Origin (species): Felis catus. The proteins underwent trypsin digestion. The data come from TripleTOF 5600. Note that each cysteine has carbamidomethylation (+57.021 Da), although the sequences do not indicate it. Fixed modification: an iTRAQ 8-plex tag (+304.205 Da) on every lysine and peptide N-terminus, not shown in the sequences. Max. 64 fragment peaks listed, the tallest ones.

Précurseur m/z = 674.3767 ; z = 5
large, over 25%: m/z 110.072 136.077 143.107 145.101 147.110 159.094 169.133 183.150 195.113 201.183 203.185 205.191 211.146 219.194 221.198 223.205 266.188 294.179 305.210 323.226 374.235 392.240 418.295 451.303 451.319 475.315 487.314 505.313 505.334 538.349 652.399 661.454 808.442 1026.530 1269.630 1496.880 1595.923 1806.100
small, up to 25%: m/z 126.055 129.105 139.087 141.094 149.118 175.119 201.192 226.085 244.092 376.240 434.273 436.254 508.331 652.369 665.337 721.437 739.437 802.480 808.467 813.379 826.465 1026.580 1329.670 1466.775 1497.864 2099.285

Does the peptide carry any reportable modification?
No modification to report.

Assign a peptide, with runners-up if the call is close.
SLFSSAENEPPVPLVGNWRPPQPIK
Chance of being right: 0.99

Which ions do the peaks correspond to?
159.094 imm. W; 294.179 internal PPV; 392.240 b1; 436.254 internal PQPI; 451.319 y1; 487.314 b2-H2O; 505.334 b2; 652.399 b3; 661.454 y3; 739.437 b4; 808.442 b5-H2O; 826.465 b5; 1026.530 b7; 1269.630 b9; 1496.880 y10; 1595.923 y11; 1806.100 y13; 2099.285 y16